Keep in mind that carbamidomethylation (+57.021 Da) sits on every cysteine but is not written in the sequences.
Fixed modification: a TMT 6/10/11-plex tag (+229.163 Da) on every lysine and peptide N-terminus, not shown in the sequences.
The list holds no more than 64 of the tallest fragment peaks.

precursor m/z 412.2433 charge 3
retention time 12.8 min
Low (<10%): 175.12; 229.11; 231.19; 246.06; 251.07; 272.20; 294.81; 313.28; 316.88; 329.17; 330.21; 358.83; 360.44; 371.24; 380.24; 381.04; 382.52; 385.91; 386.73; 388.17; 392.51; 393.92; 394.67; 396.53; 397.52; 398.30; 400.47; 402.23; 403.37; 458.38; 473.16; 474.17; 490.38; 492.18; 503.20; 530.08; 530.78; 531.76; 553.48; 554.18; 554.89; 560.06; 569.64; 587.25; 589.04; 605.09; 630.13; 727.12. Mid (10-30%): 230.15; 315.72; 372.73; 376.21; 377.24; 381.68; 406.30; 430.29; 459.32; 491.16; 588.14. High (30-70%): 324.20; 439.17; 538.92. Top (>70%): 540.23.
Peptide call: SAAERDK
Confidence: 0.95
Modifications: only the fixed ones
Formula: C46[13C]8H93N13[15N]2O17
Monoisotopic mass: 1233.7083 Da
Precursor mass error: -0.2 ppm
Intensity explained: 38%
Cleavages seen: 5 of 6
Precursor neutral mass: 1233.708 Da
Peaks accounted for:
230.15	b3++
324.20	y3++
372.73	b5++
376.21	y1+
388.17	b2+
406.30	precursor-H2O+++
430.29	b6++
459.32	b3+
473.16	y2-H2O+
474.17	y2-H2O+ isotope
491.16	y2+
492.18	y2+ isotope
588.14	b4+
589.04	b4+ isotope

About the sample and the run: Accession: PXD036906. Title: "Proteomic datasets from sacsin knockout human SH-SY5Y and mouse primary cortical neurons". The specimen is from Mus musculus. The protease here was trypsin. Spectra were acquired by CID fragmentation. MS2 resolution: low (0.5 m/z tolerance).